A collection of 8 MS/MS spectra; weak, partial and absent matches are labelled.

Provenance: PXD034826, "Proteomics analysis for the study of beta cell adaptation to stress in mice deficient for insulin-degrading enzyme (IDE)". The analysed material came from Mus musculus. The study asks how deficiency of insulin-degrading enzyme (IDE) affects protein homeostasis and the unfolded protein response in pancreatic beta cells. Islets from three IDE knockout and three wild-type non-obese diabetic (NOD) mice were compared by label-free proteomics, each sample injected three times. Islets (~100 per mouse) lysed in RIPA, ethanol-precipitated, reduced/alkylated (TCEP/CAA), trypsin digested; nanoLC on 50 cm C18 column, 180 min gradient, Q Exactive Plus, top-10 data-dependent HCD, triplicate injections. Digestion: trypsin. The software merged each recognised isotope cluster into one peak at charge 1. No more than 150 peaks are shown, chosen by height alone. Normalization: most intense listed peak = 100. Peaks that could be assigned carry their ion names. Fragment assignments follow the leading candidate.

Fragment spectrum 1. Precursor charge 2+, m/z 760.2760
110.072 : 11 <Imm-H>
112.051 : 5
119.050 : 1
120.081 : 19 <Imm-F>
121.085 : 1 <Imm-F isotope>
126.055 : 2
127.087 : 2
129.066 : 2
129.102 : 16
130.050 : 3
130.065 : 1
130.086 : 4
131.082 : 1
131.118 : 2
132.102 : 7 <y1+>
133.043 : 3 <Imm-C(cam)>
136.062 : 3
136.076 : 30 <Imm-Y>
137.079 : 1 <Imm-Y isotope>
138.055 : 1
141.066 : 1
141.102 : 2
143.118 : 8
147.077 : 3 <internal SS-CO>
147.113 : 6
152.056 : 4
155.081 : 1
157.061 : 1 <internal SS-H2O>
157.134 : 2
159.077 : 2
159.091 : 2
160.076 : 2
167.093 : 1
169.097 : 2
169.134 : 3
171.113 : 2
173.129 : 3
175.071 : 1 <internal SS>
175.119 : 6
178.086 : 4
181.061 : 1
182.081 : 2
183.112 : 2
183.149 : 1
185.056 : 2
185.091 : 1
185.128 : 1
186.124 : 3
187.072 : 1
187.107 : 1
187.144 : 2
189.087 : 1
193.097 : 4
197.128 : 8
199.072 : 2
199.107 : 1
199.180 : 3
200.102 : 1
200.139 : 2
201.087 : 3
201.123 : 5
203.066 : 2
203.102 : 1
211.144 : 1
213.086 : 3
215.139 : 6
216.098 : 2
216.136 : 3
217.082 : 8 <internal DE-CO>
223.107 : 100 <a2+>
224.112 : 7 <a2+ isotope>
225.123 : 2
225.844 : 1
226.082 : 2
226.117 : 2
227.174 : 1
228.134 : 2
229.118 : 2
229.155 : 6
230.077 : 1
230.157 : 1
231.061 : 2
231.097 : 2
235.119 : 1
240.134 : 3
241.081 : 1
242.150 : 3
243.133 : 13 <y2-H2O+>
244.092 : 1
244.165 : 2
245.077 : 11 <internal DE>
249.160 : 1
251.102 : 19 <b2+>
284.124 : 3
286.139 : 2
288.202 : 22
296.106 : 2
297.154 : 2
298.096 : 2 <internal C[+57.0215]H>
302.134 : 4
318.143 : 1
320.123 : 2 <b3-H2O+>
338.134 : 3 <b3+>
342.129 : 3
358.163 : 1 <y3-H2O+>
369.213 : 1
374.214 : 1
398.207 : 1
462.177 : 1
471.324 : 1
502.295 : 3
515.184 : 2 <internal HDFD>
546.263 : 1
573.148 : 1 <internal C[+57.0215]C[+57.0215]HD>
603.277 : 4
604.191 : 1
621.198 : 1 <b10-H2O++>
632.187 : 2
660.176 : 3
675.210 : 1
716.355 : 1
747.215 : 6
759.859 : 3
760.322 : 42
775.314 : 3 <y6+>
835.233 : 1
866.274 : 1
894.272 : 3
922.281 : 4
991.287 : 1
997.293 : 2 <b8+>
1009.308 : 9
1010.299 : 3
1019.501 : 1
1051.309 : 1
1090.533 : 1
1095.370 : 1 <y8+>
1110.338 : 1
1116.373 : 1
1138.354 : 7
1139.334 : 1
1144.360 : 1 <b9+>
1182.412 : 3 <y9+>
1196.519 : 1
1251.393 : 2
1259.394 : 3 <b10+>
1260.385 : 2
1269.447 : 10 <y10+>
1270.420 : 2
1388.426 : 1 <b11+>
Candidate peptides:
1. SYSSC[+57.0215]C[+57.0215]HDFDEL (confidence 45%)

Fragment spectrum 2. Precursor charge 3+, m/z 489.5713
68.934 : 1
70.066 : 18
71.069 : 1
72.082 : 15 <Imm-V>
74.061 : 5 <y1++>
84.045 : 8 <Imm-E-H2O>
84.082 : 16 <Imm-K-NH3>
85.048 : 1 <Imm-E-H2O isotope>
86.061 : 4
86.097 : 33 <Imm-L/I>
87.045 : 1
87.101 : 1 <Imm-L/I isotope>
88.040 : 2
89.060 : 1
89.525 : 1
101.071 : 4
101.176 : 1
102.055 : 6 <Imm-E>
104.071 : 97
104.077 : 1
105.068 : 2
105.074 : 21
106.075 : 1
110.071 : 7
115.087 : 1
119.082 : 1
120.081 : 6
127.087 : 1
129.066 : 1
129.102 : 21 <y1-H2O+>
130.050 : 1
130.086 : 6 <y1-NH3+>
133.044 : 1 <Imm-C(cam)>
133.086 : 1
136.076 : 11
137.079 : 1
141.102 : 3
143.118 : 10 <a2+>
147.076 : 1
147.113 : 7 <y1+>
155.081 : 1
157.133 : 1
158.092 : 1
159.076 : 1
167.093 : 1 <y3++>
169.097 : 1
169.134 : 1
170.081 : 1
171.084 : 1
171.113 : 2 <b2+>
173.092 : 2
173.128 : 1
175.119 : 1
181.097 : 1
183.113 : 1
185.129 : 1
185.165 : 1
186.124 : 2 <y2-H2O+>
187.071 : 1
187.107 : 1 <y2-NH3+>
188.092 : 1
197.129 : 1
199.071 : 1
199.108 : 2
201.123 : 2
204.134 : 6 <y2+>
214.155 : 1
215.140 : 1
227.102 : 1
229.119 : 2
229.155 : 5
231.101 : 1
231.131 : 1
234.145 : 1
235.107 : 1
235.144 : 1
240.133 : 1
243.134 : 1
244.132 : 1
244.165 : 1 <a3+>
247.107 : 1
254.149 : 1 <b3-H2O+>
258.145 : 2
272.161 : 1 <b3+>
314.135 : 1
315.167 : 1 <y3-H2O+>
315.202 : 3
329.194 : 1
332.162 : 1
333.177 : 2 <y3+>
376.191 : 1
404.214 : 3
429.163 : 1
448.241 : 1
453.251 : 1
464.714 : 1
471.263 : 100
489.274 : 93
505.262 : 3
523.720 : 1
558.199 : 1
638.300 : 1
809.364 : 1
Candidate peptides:
1. LGTTNSC[+57.0215]VAVMEGK (confidence 65%)

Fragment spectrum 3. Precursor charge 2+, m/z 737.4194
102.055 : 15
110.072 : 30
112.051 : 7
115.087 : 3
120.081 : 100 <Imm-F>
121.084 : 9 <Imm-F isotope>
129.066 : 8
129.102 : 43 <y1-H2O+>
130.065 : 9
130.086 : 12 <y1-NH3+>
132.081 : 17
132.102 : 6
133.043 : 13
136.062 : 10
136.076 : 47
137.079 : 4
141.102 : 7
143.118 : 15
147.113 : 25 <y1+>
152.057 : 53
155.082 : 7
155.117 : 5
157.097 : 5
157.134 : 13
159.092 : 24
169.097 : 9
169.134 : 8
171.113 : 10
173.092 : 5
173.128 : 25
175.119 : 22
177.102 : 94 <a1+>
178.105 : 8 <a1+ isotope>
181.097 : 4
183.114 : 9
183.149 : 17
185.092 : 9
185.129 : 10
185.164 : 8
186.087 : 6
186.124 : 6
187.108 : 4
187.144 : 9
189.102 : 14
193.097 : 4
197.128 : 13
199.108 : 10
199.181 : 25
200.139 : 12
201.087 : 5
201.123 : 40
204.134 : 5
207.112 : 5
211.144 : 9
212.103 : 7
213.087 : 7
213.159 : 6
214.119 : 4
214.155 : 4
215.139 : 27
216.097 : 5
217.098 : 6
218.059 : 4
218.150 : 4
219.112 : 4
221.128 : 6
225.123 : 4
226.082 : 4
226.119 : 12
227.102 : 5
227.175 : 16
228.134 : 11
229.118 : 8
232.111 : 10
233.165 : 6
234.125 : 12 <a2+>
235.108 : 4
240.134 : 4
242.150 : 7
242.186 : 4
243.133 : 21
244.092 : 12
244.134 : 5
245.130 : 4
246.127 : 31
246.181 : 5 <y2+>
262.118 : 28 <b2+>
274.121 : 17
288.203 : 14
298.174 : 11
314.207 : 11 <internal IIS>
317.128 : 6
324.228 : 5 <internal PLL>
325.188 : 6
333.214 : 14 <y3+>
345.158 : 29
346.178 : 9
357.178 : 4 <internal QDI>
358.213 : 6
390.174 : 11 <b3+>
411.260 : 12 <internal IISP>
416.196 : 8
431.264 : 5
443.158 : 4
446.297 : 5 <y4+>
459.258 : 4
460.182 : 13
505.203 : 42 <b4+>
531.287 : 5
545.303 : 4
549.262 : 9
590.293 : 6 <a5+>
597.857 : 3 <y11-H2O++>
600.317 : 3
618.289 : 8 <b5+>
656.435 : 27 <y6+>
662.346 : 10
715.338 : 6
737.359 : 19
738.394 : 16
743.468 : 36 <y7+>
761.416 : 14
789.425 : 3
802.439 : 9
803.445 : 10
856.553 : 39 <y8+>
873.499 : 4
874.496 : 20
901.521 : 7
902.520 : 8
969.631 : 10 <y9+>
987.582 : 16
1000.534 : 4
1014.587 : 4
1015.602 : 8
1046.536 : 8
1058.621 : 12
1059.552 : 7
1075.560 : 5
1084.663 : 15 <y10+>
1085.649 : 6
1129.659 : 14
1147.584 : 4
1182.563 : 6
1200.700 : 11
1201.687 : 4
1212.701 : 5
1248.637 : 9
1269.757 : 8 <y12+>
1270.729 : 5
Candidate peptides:
1. [+57.0215]-FGQDIISPLLSVK (confidence 85%)

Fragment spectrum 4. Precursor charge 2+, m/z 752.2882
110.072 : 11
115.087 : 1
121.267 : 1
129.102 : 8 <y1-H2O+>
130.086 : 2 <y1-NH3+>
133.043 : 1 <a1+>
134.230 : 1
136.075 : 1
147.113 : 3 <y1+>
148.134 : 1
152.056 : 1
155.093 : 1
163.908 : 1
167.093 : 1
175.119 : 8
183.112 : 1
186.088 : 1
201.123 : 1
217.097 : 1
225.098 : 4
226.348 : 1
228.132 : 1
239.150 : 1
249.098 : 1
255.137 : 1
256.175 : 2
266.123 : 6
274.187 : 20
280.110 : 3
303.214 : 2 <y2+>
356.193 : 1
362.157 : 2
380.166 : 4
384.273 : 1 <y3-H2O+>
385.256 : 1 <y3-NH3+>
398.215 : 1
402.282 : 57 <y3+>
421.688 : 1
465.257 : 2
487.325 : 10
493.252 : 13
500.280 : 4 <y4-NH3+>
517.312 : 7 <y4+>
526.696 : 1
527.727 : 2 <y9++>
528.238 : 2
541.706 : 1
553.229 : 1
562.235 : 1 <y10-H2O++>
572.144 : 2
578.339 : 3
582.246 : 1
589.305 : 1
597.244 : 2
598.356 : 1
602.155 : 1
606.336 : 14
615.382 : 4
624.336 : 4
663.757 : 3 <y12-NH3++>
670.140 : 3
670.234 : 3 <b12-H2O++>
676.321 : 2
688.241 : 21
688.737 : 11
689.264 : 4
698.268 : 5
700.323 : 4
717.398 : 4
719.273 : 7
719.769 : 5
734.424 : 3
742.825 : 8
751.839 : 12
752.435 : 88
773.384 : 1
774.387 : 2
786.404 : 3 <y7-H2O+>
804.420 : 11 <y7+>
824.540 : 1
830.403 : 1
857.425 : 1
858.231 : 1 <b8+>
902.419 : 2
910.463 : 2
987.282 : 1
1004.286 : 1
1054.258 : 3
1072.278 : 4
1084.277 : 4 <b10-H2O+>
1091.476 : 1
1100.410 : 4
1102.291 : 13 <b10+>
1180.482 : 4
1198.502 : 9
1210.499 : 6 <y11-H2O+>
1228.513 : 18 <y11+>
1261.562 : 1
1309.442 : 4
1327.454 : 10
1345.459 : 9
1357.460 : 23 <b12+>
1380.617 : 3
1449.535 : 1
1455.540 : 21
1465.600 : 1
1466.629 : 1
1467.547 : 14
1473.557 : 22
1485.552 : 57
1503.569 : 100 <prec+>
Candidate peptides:
1. C[+57.0215]DSSPDSAEDVRK with a calcium ion in place of two protons (+37.947 Da) (unlocalised) (confidence 90%)

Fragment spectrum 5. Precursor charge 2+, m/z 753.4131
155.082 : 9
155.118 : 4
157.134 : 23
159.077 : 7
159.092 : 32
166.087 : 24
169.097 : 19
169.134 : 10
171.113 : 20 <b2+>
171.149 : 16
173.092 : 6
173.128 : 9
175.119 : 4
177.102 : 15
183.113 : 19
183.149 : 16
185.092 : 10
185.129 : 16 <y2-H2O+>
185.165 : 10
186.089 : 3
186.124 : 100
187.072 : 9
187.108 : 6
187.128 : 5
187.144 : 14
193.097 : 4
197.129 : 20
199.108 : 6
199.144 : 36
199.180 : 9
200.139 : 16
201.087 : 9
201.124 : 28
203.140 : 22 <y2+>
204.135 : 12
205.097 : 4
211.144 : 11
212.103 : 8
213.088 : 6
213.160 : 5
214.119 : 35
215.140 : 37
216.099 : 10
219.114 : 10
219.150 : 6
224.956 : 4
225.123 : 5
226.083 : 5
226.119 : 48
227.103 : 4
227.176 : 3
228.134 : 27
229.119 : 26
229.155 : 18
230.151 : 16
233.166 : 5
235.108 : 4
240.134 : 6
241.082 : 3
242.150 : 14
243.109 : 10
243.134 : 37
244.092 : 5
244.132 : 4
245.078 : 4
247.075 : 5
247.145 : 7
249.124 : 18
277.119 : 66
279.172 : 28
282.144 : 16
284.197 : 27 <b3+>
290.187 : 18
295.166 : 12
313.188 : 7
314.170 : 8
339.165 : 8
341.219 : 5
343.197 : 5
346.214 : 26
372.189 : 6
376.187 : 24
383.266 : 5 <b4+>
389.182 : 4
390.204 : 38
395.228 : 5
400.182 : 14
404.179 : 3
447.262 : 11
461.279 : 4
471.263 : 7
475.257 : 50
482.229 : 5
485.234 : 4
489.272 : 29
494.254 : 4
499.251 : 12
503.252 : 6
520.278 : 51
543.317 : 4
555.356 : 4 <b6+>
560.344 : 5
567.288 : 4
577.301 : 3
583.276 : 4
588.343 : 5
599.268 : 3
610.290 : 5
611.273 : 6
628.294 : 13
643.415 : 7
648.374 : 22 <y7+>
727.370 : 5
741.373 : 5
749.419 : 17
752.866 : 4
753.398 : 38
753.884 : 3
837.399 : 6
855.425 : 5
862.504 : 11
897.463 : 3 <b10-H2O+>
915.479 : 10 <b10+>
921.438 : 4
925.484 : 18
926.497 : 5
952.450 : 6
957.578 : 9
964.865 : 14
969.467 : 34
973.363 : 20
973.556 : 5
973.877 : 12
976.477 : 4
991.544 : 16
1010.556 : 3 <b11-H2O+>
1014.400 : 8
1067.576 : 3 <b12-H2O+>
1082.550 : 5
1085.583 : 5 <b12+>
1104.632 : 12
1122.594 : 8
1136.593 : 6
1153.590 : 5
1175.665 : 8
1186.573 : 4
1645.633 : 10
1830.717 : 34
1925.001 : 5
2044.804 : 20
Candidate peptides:
1. VALVTASTDGIGFAIA (confidence 75%)

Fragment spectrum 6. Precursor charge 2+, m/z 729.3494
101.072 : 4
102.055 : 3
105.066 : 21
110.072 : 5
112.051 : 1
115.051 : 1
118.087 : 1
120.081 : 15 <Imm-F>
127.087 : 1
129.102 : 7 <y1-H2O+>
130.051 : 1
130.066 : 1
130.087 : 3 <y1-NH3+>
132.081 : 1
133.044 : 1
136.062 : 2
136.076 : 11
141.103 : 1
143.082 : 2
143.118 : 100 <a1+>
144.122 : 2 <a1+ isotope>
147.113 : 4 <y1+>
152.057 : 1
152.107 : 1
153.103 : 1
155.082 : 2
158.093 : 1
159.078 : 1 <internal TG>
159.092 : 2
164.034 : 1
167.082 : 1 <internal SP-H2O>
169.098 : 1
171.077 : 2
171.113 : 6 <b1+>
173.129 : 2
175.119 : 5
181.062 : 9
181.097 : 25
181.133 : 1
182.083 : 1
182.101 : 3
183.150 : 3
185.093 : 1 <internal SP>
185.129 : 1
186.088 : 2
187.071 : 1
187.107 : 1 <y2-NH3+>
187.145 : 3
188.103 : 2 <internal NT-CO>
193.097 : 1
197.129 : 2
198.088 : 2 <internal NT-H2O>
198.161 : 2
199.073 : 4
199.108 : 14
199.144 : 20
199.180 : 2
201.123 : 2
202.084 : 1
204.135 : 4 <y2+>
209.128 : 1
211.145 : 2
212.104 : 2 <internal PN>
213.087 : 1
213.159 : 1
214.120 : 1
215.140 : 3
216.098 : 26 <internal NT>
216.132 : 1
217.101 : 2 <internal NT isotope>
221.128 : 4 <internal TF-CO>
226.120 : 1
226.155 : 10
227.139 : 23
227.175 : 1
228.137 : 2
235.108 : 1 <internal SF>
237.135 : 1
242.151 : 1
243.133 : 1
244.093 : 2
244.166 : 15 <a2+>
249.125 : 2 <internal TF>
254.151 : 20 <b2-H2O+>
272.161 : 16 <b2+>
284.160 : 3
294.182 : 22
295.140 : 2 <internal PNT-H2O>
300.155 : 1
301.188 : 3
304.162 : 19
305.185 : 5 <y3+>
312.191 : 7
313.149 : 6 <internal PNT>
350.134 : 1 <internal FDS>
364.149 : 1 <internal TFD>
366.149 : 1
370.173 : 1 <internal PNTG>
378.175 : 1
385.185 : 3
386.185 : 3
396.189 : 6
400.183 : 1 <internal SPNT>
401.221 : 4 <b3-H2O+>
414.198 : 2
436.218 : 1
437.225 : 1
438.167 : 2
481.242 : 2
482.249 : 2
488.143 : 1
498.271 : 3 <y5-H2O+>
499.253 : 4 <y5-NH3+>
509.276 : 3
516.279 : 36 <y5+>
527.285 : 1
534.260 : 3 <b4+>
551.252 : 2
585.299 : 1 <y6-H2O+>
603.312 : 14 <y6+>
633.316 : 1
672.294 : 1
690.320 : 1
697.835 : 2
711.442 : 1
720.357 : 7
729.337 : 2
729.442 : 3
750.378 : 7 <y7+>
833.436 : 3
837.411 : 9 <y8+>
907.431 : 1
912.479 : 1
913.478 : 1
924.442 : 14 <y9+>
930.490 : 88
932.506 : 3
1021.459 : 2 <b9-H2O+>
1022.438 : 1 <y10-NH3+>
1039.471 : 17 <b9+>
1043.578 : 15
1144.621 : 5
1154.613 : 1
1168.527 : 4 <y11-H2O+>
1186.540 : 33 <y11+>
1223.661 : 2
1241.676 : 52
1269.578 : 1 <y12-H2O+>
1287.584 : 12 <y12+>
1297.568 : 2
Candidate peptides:
1. [+57.0215]-LTFDSSFSPNTGK (confidence 85%)

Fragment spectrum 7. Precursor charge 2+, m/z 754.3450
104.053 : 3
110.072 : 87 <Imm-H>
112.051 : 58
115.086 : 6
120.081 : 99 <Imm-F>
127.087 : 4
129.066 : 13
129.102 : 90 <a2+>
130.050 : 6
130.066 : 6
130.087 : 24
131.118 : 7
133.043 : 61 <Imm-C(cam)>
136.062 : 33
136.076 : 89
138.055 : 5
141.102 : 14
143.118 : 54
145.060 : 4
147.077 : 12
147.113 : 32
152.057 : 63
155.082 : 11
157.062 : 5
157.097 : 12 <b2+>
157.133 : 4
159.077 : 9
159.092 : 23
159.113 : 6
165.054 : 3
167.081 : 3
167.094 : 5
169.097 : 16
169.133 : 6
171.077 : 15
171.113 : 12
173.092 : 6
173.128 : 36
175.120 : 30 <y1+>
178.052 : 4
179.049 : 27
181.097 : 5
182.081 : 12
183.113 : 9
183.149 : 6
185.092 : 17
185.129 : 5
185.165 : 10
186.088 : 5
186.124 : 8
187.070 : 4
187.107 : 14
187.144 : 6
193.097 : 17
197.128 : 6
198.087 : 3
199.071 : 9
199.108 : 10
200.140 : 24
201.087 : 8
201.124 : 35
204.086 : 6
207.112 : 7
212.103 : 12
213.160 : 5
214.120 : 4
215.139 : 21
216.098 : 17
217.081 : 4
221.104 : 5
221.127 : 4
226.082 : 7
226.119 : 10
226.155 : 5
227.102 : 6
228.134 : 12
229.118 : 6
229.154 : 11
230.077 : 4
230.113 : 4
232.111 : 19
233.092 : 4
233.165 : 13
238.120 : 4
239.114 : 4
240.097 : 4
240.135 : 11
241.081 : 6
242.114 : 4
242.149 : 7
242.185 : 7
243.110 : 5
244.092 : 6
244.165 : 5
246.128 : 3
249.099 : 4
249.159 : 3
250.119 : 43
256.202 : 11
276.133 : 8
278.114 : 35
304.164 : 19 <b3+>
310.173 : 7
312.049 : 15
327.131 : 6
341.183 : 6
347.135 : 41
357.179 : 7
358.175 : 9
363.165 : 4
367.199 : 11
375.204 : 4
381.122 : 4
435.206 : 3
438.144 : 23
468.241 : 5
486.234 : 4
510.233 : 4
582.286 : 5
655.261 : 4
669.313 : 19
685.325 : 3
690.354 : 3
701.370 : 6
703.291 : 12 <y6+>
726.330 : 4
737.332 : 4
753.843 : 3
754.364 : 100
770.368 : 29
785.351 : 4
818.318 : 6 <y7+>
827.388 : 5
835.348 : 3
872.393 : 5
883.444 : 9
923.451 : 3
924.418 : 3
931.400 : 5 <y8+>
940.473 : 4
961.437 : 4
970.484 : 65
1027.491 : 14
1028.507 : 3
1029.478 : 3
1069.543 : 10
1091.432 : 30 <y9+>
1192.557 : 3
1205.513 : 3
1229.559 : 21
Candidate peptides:
1. GVFLC[+57.0215]IDC[+57.0215]SGSHR (confidence 60%)

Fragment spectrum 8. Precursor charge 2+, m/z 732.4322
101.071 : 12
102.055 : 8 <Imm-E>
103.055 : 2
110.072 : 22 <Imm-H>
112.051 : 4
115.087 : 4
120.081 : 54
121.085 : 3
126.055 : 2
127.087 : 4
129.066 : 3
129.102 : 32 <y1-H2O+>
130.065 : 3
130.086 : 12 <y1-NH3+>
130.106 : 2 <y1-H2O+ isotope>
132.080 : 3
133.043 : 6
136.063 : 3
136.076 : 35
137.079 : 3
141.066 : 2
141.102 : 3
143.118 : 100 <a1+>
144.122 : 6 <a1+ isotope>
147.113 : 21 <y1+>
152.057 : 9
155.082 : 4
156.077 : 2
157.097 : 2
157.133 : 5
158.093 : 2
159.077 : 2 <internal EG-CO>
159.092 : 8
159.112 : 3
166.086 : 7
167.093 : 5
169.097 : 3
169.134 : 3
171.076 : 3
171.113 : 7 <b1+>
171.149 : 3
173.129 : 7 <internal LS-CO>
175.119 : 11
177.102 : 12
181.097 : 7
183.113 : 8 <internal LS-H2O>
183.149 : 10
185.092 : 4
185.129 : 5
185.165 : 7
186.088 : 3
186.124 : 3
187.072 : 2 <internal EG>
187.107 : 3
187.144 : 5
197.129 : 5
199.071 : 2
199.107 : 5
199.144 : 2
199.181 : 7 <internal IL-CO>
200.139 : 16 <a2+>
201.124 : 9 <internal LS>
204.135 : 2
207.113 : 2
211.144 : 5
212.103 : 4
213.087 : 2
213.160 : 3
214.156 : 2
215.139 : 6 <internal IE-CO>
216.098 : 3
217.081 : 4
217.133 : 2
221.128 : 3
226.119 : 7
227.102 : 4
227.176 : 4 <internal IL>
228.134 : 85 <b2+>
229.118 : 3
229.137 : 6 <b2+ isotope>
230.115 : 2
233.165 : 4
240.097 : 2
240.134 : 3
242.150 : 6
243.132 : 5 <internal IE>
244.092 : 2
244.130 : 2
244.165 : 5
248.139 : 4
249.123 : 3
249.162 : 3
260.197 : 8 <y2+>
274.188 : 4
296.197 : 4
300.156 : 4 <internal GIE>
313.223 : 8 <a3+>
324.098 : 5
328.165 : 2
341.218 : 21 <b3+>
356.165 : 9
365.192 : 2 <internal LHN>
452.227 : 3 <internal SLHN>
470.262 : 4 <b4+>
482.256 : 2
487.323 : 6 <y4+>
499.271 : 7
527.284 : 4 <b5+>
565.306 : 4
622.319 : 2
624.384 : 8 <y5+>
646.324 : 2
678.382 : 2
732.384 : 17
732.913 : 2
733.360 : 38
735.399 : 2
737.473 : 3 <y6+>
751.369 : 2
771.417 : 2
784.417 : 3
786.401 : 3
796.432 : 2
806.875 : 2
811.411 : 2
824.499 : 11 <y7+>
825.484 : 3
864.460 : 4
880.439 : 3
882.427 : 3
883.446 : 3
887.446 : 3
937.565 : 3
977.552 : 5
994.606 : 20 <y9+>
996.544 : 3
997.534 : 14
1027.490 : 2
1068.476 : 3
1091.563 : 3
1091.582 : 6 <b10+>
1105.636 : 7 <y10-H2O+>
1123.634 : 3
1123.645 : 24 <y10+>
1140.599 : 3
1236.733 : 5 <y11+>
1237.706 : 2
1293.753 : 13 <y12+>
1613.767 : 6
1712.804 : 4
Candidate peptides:
1. [+57.0215]-LGIEGLSLHNILK (confidence 85%)